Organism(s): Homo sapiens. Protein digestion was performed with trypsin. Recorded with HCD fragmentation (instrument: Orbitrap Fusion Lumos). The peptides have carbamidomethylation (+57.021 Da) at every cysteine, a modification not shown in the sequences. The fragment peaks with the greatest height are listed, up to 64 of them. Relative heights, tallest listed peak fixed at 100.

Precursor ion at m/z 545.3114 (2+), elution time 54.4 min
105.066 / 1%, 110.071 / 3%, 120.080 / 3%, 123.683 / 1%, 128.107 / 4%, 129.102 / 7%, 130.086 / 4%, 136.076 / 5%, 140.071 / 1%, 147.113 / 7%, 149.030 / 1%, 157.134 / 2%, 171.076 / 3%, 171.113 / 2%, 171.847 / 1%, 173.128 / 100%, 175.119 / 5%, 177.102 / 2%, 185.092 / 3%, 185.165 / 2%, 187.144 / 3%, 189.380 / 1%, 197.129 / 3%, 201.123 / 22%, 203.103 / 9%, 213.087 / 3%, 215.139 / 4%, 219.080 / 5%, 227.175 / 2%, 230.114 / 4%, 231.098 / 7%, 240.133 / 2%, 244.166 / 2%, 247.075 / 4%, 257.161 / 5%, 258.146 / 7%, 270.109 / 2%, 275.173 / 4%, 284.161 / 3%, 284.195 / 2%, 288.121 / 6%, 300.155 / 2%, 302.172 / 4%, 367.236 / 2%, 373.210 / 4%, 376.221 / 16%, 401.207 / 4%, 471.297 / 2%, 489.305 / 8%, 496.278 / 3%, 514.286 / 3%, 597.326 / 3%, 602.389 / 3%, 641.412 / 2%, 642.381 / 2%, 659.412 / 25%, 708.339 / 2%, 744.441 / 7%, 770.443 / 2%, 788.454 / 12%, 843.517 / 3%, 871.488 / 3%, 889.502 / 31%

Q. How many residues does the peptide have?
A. 10 amino acid residues.

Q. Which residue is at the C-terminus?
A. Lysine, symbol K.

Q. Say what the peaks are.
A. 129.102 is y1-H2O, 130.086 is y1-NH3, 147.113 is y1, 171.113 is int. GL, 173.128 is a2, 187.144 is int. IT-CO, 197.129 is int. IT-H2O, 201.123 is b2, 203.103 is int. TE-CO, 213.087 is int. TE-H2O, 215.139 is int. IT, 227.175 is int. LL, 230.114 is int. TQ, 231.098 is int. TE, 257.161 is y2-H2O, 258.146 is y2-NH3, 270.109 is int. TEG-H2O, 275.173 is y2, 284.161 is b3-H2O, 288.121 is int. TEG, 300.155 is int. EGL, 302.172 is b3, 376.221 is y3, 401.207 is int. ITEG, 471.297 is y4-H2O, 489.305 is y4, 602.389 is y5, 642.381 is y6-NH3, 659.412 is y6, 770.443 is y7-H2O, 788.454 is y7, 871.488 is y8-H2O, 889.502 is y8

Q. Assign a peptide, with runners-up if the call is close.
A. SITEGLLTQK
Confidence in the match: confident